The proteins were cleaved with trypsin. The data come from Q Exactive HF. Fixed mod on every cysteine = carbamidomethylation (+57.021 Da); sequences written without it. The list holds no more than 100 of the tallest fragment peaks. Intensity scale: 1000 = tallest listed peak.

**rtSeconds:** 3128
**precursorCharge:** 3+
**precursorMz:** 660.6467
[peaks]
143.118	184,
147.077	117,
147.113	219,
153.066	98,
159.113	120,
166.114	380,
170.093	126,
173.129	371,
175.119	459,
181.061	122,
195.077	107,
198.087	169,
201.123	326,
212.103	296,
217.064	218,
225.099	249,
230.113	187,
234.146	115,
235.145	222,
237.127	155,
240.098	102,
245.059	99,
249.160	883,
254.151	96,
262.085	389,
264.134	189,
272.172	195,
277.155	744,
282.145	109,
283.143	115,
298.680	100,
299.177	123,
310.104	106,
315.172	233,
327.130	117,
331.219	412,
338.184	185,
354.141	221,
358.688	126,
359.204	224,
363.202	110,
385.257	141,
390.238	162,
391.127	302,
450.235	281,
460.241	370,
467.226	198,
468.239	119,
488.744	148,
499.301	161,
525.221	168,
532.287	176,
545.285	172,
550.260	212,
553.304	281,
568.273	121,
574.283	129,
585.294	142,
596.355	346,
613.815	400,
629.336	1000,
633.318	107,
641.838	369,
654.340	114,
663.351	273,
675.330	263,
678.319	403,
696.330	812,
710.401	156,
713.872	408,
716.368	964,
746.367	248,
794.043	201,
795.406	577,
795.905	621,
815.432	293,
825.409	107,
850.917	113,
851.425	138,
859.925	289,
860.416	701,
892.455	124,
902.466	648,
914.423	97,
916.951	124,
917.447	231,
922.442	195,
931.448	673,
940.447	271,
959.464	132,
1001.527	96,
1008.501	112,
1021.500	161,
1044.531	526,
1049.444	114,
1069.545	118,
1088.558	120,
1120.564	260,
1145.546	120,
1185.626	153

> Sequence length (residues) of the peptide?
17 amino acid residues.

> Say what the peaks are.
175.12,y1
331.22,y2
166.11,y2^2
359.20,y6^2
488.74,y9^2
545.29,y10^2
613.82,y11^2
663.35,y12^2
713.87,y13^2
795.41,y14^2
859.93,y15^2
916.95,y16^2
262.09,b2
391.13,b3
959.46,y9-NH3
654.34,y12-H2O^2
850.92,y15-H2O^2
198.09,b2-CH4SO
245.06,b2-NH3
327.13,b3-CH4SO
940.45,b8-CH4SO
338.18,int. TVH
795.91,y14^2 13C
851.43,y15-H2O^2 13C
917.45,y16^2 13C

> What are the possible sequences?
* M[Oxidation]NEYTVHLGSDTLGDRR [99%]

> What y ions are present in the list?
y1, y2, y6, y9, y10, y11, y12, y13, y14, y15 and y16.

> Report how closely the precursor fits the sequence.
Taking 660.6462 as the calculated m/z, the error equals +0.8 ppm.

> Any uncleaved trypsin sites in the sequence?
1 skipped, after R16.